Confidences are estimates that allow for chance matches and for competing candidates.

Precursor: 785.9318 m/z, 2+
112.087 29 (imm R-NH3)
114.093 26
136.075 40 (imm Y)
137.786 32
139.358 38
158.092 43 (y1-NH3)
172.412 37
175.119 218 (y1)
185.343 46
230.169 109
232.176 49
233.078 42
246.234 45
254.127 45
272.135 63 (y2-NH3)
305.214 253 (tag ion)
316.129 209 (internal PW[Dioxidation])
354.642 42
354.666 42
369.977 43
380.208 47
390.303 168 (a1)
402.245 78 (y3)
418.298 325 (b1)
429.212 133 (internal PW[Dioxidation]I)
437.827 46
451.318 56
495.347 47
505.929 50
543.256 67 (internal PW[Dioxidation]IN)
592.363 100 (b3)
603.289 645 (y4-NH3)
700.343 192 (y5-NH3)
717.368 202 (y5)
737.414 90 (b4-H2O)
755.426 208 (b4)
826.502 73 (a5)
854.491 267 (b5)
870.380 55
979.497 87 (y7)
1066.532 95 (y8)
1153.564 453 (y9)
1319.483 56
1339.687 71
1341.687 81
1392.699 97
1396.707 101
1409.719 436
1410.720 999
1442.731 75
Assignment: [TMTpro]-ISSYVPW[Dioxidation]INR
Match probability: 90%
Theoretical neutral mass: 1569.8476 Da | Error: +0.9 ppm | Bond coverage: 7 of 9 | Protein match: Mast cell protease 4 (Mcpt4, P21812) | Precursor neutral mass: 1569.849 Da | Residues whose order the peaks leave open: P6-W7, I8-N9

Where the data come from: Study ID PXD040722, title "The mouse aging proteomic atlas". The sample originates from Mus musculus. enzyme=trypsin. Mass spectrometer used: Orbitrap Fusion Lumos.